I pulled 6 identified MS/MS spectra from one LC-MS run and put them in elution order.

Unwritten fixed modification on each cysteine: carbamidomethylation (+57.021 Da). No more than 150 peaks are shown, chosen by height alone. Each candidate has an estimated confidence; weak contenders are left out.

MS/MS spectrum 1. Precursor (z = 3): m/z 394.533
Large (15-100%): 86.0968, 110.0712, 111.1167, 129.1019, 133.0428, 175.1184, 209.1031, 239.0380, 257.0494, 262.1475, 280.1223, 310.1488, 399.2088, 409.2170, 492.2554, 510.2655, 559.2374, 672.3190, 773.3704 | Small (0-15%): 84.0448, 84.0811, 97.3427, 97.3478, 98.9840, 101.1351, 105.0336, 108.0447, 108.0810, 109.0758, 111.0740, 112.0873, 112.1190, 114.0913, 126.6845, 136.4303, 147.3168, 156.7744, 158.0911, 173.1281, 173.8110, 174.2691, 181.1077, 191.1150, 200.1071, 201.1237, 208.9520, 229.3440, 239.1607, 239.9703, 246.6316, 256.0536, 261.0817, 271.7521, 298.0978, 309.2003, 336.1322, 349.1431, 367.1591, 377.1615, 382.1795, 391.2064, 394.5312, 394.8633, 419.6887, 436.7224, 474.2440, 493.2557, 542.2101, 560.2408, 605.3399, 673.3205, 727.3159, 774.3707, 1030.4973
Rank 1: HATVTICHSR
Certainty: 99%
Alternative assignments: n/a
Mods: only the fixed ones; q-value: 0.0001
Identified fragments:
m/z 86.0968: L/I immonium
m/z 110.0712: H immonium
m/z 559.2374: y4
m/z 399.2088: y3
m/z 209.1031: b2
m/z 133.0428: C(cam) immonium
m/z 492.2554: b5-H2O
m/z 773.3704: y6
m/z 262.1475: y2
m/z 175.1184: y1
m/z 672.3190: y5
m/z 409.2170: b4
m/z 280.1223: y4^2
m/z 310.1488: b3
m/z 510.2655: b5
m/z 181.1077: a2
m/z 173.1281: internal-TV-CO
m/z 560.2408: y4 iso1
m/z 298.0978: internal-CH
m/z 391.2064: b4-H2O
m/z 394.5312: prec^3
m/z 673.3205: y5 iso1
m/z 542.2101: y4-NH3
m/z 436.7224: y7^2
m/z 394.8633: prec^3 iso1
m/z 493.2557: b5-H2O iso1
m/z 246.6316: b5-H2O^2
m/z 605.3399: b6-H2O
m/z 382.1795: y3-NH3
m/z 200.1071: y3^2
m/z 112.0873: R-NH3 immonium
m/z 774.3707: y6 iso1
m/z 201.1237: internal-TV
m/z 111.0740: H immonium iso1
m/z 158.0911: y1-NH3

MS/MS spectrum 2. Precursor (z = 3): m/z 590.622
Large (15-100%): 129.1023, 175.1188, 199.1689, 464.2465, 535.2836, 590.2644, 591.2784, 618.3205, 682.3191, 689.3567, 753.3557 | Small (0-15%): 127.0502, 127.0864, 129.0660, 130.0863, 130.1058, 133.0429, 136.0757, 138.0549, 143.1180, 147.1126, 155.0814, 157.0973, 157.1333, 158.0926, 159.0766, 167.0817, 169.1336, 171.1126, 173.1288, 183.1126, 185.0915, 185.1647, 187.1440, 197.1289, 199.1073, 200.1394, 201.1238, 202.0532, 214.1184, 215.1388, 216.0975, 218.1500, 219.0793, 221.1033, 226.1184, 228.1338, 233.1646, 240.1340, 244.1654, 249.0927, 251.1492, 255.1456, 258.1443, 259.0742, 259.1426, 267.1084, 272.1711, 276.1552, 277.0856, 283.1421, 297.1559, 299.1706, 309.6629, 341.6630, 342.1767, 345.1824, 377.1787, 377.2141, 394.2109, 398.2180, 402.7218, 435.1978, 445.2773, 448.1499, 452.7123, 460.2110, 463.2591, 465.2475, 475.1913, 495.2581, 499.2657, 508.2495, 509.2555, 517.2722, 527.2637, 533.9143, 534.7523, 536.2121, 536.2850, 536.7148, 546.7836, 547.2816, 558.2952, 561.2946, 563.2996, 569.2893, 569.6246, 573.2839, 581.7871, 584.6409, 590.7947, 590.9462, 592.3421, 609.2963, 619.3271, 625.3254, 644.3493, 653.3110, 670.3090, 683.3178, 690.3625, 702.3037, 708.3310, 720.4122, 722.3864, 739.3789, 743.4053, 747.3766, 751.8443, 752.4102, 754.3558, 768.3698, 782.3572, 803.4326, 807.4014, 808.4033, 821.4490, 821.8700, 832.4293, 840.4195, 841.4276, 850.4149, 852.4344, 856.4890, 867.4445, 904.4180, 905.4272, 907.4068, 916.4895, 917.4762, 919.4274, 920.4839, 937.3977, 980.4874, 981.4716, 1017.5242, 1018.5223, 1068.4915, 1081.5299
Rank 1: M(ox)EGNKLTGGLAM(ox)ASTTR
Certainty: 99%
Alternative assignments: n/a
Mods: oxidation on M1 and oxidation on M12; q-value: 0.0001
Identified fragments:
m/z 535.2836: y5
m/z 618.3205: y6-CH4SO
m/z 682.3191: y6
m/z 464.2465: y4
m/z 689.3567: y7-CH4SO
m/z 175.1188: y1
m/z 753.3557: y7
m/z 904.4180: b9
m/z 536.2850: y5 iso1
m/z 345.1824: y7-CH4SO^2
m/z 249.0927: a2
m/z 690.3625: y7-CH4SO iso1
m/z 754.3558: y7 iso1
m/z 916.4895: y10-CH4SO
m/z 277.0856: b2
m/z 309.6629: y6-CH4SO^2
m/z 683.3178: y6 iso1
m/z 619.3271: y6-CH4SO iso1
m/z 509.2555: b10^2
m/z 980.4874: y10
m/z 341.6630: y6^2
m/z 377.2141: y3
m/z 1081.5299: y11
m/z 905.4272: b9 iso1
m/z 216.0975: internal-TGG
m/z 259.0742: b2-H2O
m/z 452.7123: b9^2
m/z 569.2893: prec-CH4SO^3
m/z 377.1787: y7^2
m/z 465.2475: y4 iso1
m/z 840.4195: b9-CH4SO
m/z 158.0926: y1-NH3
m/z 517.2722: y5-H2O
m/z 228.1338: internal-GGL
m/z 569.6246: prec-CH4SO^3 iso1
m/z 448.1499: b4
m/z 841.4276: b9-CH4SO iso1
m/z 299.1706: internal-GGLA
m/z 259.1426: y2-NH3
Probably mixed in: SPQQM(ox)FGAVAK/2 at m/z 590.29, with y1 147.1126, b2 185.0915, y2 218.1500, y5 445.2773, y6 592.3421, y7 739.3789, y8 867.4445

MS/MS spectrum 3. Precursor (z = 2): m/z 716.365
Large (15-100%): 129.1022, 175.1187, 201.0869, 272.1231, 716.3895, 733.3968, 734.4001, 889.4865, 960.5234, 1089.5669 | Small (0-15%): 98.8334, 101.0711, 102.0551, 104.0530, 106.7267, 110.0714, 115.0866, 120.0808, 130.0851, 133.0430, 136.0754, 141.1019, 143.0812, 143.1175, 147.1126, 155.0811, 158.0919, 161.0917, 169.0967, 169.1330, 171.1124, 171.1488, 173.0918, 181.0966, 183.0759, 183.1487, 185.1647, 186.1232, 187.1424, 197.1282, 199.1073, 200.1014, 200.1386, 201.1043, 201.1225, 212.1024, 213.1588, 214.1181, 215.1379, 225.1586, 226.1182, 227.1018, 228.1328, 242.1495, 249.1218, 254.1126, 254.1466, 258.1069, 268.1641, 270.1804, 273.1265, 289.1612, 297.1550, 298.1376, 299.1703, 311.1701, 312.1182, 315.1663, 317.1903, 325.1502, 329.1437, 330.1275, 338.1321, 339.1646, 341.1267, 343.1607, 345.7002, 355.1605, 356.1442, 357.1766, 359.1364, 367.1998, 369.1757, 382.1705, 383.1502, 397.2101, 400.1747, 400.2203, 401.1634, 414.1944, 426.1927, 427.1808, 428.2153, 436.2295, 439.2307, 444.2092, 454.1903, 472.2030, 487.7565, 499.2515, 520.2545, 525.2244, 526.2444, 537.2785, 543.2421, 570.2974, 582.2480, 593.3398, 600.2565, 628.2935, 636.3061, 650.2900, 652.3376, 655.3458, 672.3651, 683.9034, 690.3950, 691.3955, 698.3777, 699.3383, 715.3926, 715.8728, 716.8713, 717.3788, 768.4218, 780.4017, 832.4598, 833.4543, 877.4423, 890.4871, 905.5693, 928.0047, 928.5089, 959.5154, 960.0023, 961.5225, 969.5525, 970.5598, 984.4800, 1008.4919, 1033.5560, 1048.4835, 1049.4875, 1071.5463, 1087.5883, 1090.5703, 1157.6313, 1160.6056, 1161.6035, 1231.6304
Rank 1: EAAAEAGVPVTFNR
Certainty: 99%
Alternative assignments: n/a
Mods: none; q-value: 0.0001
Identified fragments:
m/z 733.3968: y6
m/z 889.4865: y8
m/z 960.5234: y9
m/z 272.1231: b3
m/z 201.0869: b2
m/z 734.4001: y6 iso1
m/z 1089.5669: y10
m/z 175.1187: y1
m/z 890.4871: y8 iso1
m/z 961.5225: y9 iso1
m/z 254.1126: b3-H2O
m/z 325.1502: b4-H2O
m/z 343.1607: b4
m/z 1160.6056: y11
m/z 832.4598: y7
m/z 454.1903: b5-H2O
m/z 143.0812: internal-AA
m/z 173.0918: a2
m/z 537.2785: y4
m/z 120.0808: F immonium
m/z 1090.5703: y10 iso1
m/z 582.2480: b7-H2O
m/z 102.0551: a1
m/z 472.2030: b5
m/z 183.0759: b2-H2O
m/z 1161.6035: y11 iso1
m/z 600.2565: b7
m/z 115.0866: internal-AA-CO
m/z 169.1330: internal-VP-CO
m/z 436.2295: y3
m/z 525.2244: b6-H2O
m/z 1231.6304: y12
m/z 197.1282: internal-VP
m/z 315.1663: a4
m/z 289.1612: y2
m/z 329.1437: internal-AEAG
m/z 214.1181: internal-AAA
m/z 258.1069: internal-EAG
m/z 1071.5463: y10-H2O
m/z 158.0919: y1-NH3
m/z 543.2421: b6
m/z 228.1328: internal-AGV
m/z 877.4423: b10-H2O
m/z 273.1265: b3 iso1
m/z 357.1766: internal-EAGV
m/z 249.1218: internal-TF
m/z 444.2092: a5
m/z 520.2545: y4-NH3
m/z 201.1225: internal-VT

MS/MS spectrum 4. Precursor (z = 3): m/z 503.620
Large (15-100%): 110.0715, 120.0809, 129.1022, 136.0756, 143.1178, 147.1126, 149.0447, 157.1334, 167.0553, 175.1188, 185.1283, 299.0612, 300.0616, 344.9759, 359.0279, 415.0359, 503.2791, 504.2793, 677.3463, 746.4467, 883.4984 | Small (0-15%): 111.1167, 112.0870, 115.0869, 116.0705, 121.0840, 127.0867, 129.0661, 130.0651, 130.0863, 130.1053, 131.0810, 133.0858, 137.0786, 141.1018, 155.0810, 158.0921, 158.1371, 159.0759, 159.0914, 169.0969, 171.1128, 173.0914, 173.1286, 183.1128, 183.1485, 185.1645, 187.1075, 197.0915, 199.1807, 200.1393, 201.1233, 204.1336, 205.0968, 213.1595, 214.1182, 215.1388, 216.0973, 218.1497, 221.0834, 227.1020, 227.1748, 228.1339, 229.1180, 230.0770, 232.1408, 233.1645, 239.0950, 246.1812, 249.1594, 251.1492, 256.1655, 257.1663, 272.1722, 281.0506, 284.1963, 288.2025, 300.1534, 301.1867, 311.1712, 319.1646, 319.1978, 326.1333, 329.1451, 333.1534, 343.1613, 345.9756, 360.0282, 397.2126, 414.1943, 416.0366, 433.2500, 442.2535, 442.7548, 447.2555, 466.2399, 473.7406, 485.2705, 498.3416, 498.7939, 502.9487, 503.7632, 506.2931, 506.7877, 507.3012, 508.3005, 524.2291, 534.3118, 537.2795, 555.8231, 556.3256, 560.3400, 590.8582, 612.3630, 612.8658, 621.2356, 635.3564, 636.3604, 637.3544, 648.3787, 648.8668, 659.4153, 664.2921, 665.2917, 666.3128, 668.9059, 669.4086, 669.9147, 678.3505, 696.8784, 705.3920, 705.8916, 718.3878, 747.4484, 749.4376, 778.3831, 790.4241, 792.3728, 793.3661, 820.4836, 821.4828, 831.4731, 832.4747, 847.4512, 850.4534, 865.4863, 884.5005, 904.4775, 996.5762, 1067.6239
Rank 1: VNDLALHSVLGATAK
Certainty: 99%
Alternative assignments: n/a
Mods: none; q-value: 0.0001
Identified fragments:
m/z 129.1022: y1-H2O
m/z 110.0715: H immonium
m/z 147.1126: y1
m/z 746.4467: y8
m/z 883.4984: y9
m/z 442.2535: y9^2
m/z 130.0863: y1-NH3
m/z 201.1233: y2-NH3
m/z 343.1613: internal-NDL
m/z 560.3400: y6
m/z 218.1497: y2
m/z 705.3920: y14^2
m/z 447.2555: y5
m/z 300.1534: internal-DLA
m/z 214.1182: b2
m/z 197.0915: b2-NH3
m/z 747.4484: y8 iso1
m/z 200.1393: y2-H2O
m/z 534.3118: y11^2
m/z 884.5005: y9 iso1
m/z 442.7548: y9^2 iso1
m/z 301.1867: y3-H2O
m/z 696.8784: y14-NH3^2
m/z 590.8582: y12^2
m/z 329.1451: b3
m/z 659.4153: y7
m/z 433.2500: y9-H2O^2
m/z 498.7939: y10^2
m/z 705.8916: y14^2 iso1
m/z 1067.6239: y11
m/z 319.1978: y3
m/z 187.1075: y4-NH3^2
m/z 637.3544: b13-H2O^2
m/z 996.5762: y10
m/z 865.4863: y9-H2O
m/z 130.1053: y1-H2O iso1

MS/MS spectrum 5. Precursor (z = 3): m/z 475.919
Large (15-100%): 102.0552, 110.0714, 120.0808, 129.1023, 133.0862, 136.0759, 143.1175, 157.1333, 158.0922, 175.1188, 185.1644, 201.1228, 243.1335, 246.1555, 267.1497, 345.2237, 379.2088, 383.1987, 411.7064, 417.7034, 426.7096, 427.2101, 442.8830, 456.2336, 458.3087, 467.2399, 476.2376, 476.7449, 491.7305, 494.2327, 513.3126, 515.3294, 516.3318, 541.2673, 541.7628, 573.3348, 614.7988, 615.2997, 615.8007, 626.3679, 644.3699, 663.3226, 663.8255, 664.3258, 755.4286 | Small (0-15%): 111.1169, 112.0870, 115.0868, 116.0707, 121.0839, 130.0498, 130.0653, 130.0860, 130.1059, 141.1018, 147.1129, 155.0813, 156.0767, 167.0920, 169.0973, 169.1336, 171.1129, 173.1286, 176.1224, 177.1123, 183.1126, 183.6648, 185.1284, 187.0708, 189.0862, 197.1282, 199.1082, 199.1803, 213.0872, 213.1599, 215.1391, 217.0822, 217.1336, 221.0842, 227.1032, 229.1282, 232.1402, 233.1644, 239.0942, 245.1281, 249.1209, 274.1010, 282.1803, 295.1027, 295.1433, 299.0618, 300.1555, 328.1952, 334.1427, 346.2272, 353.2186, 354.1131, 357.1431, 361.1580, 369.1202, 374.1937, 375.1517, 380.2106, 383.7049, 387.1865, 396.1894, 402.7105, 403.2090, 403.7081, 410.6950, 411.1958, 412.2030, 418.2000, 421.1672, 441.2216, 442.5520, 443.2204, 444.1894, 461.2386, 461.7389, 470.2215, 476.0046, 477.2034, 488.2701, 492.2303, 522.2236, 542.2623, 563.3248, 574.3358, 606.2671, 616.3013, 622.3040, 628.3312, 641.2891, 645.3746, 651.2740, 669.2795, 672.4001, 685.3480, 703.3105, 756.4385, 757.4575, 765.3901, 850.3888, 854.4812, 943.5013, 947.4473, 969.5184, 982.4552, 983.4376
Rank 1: FFTSGELEGLVAR
Certainty: 99%
Alternative assignments: n/a
Mods: none; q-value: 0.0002
Identified fragments:
m/z 515.3294: y5
m/z 120.0808: F immonium
m/z 345.2237: y3
m/z 175.1188: y1
m/z 102.0552: E immonium
m/z 644.3699: y6
m/z 458.3087: y4
m/z 246.1555: y2
m/z 516.3318: y5 iso1
m/z 267.1497: a2
m/z 158.0922: y1-NH3
m/z 229.1282: y2-NH3
m/z 651.2740: b6-H2O
m/z 300.1555: internal-GEL
m/z 295.1433: b2
m/z 328.1952: y3-NH3
m/z 346.2272: y3 iso1
m/z 645.3746: y6 iso1
m/z 375.1517: internal-TSGE
m/z 274.1010: internal-SGE
m/z 757.4575: y7
m/z 121.0839: F immonium iso1
m/z 112.0870: R-NH3 immonium
m/z 387.1865: internal-SGEL
m/z 176.1224: y1 iso1
m/z 396.1894: b3

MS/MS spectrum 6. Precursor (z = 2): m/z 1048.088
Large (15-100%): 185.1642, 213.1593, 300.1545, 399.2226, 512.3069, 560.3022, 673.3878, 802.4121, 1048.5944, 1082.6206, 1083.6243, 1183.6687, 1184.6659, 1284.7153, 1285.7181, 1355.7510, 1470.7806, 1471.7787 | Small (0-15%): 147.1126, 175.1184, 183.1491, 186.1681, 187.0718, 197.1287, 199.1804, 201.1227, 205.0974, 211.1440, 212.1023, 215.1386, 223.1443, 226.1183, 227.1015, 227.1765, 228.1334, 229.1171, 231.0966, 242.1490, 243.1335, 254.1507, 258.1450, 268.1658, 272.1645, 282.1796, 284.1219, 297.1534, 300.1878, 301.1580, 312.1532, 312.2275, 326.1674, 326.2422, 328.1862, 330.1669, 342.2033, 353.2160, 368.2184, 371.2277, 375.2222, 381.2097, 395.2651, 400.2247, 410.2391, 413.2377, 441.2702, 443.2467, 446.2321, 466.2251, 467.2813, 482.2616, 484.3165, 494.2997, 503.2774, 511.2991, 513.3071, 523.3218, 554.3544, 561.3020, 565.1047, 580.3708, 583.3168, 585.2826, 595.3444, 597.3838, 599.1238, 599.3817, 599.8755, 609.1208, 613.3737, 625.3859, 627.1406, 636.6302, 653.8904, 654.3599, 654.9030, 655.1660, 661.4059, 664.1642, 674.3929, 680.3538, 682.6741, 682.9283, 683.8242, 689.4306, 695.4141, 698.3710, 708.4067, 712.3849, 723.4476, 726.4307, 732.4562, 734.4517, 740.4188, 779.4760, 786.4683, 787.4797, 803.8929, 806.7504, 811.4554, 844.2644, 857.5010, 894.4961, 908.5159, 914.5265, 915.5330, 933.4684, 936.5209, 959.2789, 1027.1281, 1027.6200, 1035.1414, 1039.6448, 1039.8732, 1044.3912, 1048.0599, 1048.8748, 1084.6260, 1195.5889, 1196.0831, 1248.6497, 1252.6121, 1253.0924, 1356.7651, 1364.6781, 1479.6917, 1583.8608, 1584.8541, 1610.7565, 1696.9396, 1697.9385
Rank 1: ADLVLLDATTPAGAIIGQVEK
Certainty: 99%
Alternative assignments: n/a
Mods: none; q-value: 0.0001
Identified fragments:
m/z 1082.6206: y11
m/z 300.1545: b3
m/z 1083.6243: y11 iso1
m/z 399.2226: b4
m/z 1470.7806: y15
m/z 1284.7153: y13
m/z 560.3022: y5
m/z 512.3069: b5
m/z 1183.6687: y12
m/z 673.3878: y6
m/z 213.1593: internal-LV
m/z 185.1642: internal-LV-CO
m/z 1471.7787: y15 iso1
m/z 1285.7181: y13 iso1
m/z 1355.7510: y14
m/z 1184.6659: y12 iso1
m/z 1356.7651: y14 iso1
m/z 914.5265: y9
m/z 1584.8541: y16 iso1
m/z 1583.8608: y16
m/z 413.2377: internal-LLDA
m/z 371.2277: a4
m/z 441.2702: internal-DLVL
m/z 625.3859: b6
m/z 786.4683: y7
m/z 410.2391: internal-PAGAI
m/z 674.3929: y6 iso1
m/z 1696.9396: y17
m/z 328.1862: internal-DLV
m/z 740.4188: b7
m/z 342.2033: internal-LLD
m/z 523.3218: internal-PAGAII
m/z 811.4554: b8
m/z 229.1171: internal-DL
m/z 1697.9385: y17 iso1
m/z 1084.6260: y11 iso2
m/z 400.2247: b4 iso1
m/z 375.2222: y3
m/z 561.3020: y5 iso1
m/z 201.1227: internal-DL-CO
m/z 857.5010: y8
m/z 513.3071: b5 iso1
m/z 147.1126: y1
m/z 242.1490: internal-GAI
m/z 258.1450: y2-H2O
m/z 915.5330: y9 iso1
m/z 297.1534: internal-PAGA
m/z 199.1804: internal-LL-CO
m/z 187.0718: b2
m/z 228.1334: internal-QV
m/z 226.1183: internal-PAG
m/z 301.1580: b3 iso1
m/z 894.4961: b9-H2O
m/z 503.2774: y4
m/z 494.2997: b5-H2O
m/z 186.1681: internal-LV-CO iso1
m/z 326.2422: internal-LVL
m/z 227.1765: internal-LL
m/z 381.2097: b4-H2O

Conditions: In terms of species, the sample is from Moorella thermoacetica ATCC 39073. Recorded for this sample: strain: ATCC 39073; material: spores; treatment: sporulation at 55 °C; medium: meat liver agar; extract: total spore protein extract. The protease used was trypsin. The spectra come from Exactive Plus, and fragmentation was by HCD.